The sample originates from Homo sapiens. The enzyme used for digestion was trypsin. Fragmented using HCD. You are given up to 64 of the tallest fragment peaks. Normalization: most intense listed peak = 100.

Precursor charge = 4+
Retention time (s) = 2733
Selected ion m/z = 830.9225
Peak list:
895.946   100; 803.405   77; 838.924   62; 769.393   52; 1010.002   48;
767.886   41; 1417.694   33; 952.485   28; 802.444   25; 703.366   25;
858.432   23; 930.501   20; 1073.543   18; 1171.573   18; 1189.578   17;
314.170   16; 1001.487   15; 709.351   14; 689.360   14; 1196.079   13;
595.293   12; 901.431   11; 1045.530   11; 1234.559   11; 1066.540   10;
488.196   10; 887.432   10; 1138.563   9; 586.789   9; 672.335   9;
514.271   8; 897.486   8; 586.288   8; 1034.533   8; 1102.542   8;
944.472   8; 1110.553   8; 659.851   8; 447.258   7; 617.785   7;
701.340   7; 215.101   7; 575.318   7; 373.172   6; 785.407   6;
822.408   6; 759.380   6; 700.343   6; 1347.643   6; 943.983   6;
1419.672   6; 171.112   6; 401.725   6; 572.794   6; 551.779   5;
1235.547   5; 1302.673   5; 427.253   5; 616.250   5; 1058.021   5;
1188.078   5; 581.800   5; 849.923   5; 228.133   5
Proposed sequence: [Acetyl]-KIYQNIQDGSLDLNAAESGVQHKPSAPQGGR, confident
Molecular formula: C141H226N44O49
Monoisotopic mass: 3319.6545 Da
Share of listed intensity explained: 84%
Order taken from the database: I2-Y3, G19-V20, Q21-H22, S25-A26, P27-R31
Matched peaks: {"895.95": "y18(2+)", "803.41": "y16(2+)", "838.92": "y17(2+)", "769.39": "y8", "1010.00": "y20(2+)", "767.89": "y15(2+)", "1417.69": "b12", "952.49": "y19(2+)", "802.44": "b6", "703.37": "y14(2+)", "858.43": "b15(2+)", "930.50": "b7", "1171.57": "b10-H2O", "1189.58": "b10", "1001.49": "y20-NH3(2+)", "709.35": "b12(2+)", "689.36": "b5", "1196.08": "y24(2+)", "595.29": "b10(2+)", "1045.53": "b8", "1066.54": "y21(2+)", "887.43": "y18-NH3(2+)", "1138.56": "y23(2+)", "586.79": "b10-H2O(2+) M+1", "672.34": "y7", "514.27": "y5", "897.49": "y9", "586.29": "b10-H2O(2+)", "1102.54": "b9", "659.85": "y13(2+)", "447.26": "b3", "575.32": "b4", "373.17": "int(DGSL)", "759.38": "y23(3+)", "700.34": "b12-H2O(2+)", "943.98": "y19-NH3(2+)", "171.11": "b1", "401.73": "b6(2+)", "572.79": "y11-H2O(2+)", "551.78": "b9(2+)", "1302.67": "b11", "1058.02": "y21-NH3(2+)", "581.80": "y11(2+)", "849.92": "b15-NH3(2+)", "228.13": "int(NI)"}